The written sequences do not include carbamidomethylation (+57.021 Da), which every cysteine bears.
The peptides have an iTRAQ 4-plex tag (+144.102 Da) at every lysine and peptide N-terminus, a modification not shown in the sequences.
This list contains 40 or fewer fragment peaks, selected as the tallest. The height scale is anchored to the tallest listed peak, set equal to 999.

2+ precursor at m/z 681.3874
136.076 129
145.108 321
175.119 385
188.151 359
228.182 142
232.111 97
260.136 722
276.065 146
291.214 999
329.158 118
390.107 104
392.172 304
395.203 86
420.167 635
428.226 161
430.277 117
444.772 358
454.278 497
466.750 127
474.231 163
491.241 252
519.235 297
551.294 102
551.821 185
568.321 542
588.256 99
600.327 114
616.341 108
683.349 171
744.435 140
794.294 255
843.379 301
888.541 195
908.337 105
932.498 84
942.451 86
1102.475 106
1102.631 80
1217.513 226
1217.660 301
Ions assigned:
m/z 145.11: whole tag
m/z 175.12: y1
m/z 260.14: b1
m/z 430.28: y4
m/z 444.77: y7²⁺
m/z 466.75: b6²⁺
m/z 474.23: b3
m/z 551.82: y9²⁺
m/z 616.34: y6
m/z 888.54: y7
m/z 932.50: b6
m/z 1102.63: y9
Suggested sequence: DVDKGELAAR
Confidence: 99%
PTMs: only the fixed ones | Molecular formula: C52[13C]6H100N16[15N]2O19 | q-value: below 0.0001 | Protein match: Retinol dehydrogenase 11 (Rdh11, Q9QYF1) | Species: Mus musculus | Residues whose order the peaks leave open: V2-D3, G5-E6, L7-A9

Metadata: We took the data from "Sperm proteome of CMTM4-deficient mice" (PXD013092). The sample under study is from Mus musculus. Conditions of this sample: material: sperm; itraq mix: Cmtm4 knockout and wild type. Proteolysis was carried out with trypsin. What were the spectra measured on? Q Exactive.